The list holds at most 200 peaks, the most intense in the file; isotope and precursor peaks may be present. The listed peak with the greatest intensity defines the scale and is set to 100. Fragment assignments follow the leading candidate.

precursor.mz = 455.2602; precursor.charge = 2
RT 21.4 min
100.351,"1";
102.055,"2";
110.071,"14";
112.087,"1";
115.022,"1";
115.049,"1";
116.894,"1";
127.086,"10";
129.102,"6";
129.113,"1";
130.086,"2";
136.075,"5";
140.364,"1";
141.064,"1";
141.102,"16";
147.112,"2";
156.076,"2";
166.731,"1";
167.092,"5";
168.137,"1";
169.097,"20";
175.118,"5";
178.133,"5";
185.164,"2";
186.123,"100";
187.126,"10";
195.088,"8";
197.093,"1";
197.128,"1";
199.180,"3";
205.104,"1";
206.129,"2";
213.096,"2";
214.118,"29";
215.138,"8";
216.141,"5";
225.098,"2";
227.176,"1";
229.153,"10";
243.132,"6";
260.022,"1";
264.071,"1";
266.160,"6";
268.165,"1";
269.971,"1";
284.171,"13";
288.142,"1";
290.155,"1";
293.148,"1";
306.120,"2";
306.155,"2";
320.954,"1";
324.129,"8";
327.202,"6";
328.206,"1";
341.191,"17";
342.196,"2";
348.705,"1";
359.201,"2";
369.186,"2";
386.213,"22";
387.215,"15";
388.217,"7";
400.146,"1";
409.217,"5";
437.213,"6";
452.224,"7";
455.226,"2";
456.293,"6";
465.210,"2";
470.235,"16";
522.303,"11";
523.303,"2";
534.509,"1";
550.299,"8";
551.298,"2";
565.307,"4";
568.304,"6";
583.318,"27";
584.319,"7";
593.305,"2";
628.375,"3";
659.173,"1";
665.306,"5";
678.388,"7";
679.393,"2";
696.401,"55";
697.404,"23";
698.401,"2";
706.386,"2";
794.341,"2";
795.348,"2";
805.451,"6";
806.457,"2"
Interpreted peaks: 147.112 y1 +K, 284.171 y2 +H, 341.191 y3 +G, 470.235 y4 +E, 583.318 y5 +L, 696.401 y6 +L, 348.705 y6²⁺, 214.118 b2 +NV, 327.202 b3 +L, 129.102 y1-H2O, 130.086 y1-NH3, 266.160 y2-H2O, 452.224 y4-H2O, 565.307 y5-H2O, 678.388 y6-H2O, 197.093 b2-NH3, 186.123 a2, 167.092 int(GH-CO), 195.088 int(GH), 199.180 int(LL-CO), 215.138 int(LE-CO), 227.176 int(LL), 243.132 int(LE), 306.120 int(EGH-H2O), 324.129 int(EGH), 437.213 int(LEGH), 102.055 imm(E), 110.071 imm(H), 187.126 a2+i, 328.206 b3+i, 342.196 y3+i, 584.319 y5+i, 679.393 y6-H2O+i, 697.404 y6+i, 698.401 y6+2i
Best candidate: NVLLEGHK
Chance of being right: 99%
Modifications: none
Calculated monoisotopic mass: 908.5080 Da
Protein: Serine protease inhibitor (R4WL96)
Residues: 91-98
Species: Riptortus pedestris
Observed mass: 908.506 Da

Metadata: For digestion, trypsin was used. Tandem mass spectra were obtained on Q Exactive.